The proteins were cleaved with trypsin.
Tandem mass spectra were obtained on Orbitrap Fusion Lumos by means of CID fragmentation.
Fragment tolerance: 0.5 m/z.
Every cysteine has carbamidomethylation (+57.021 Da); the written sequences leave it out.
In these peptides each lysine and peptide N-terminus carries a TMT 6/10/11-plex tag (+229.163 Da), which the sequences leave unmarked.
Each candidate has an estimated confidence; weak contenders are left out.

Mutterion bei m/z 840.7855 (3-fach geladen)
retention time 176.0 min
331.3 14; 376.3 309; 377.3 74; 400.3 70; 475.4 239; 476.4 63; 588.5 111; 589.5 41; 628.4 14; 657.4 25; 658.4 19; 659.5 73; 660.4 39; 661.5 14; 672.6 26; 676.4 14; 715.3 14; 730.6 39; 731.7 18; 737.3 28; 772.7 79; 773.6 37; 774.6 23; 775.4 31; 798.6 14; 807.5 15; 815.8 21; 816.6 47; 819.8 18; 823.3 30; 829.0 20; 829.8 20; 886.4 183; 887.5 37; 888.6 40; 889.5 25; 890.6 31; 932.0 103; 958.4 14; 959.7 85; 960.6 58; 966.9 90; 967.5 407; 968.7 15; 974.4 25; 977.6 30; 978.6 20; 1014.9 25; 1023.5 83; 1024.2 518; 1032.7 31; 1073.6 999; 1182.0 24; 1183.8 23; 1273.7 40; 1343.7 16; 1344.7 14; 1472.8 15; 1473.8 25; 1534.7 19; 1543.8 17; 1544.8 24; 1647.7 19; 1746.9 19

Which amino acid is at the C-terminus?
Lysine, i.e. K.

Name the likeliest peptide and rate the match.
GIPYLDAPSEAEASCAALVK
Assignment confidence: 99%

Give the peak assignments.
376.3,y1
475.4,y2
588.5,y3
659.5,y4
730.6,y5
890.6,y6
977.6,y7
400.3,b2
888.6,b6
1343.7,b11
672.6,b11++
1472.8,b12
1543.8,b13
966.9,b17++
1023.5,b18++
959.7,b7 or y7-H2O
377.3,y1 iso1
476.4,y2 iso1
731.7,y5 iso1
889.5,b6 iso1
978.6,y7 iso1
1344.7,b11 iso1

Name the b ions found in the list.
b2, b6, b11, b12, b13, b17 and b18.

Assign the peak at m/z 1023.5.
It is b18++ at m/z 1023.5: the first 18 residues (GIPYLDAPSEAEASCAAL), charge 2+.

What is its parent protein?
Flap endonuclease 1 (FEN1, P39748), residues 149 to 168.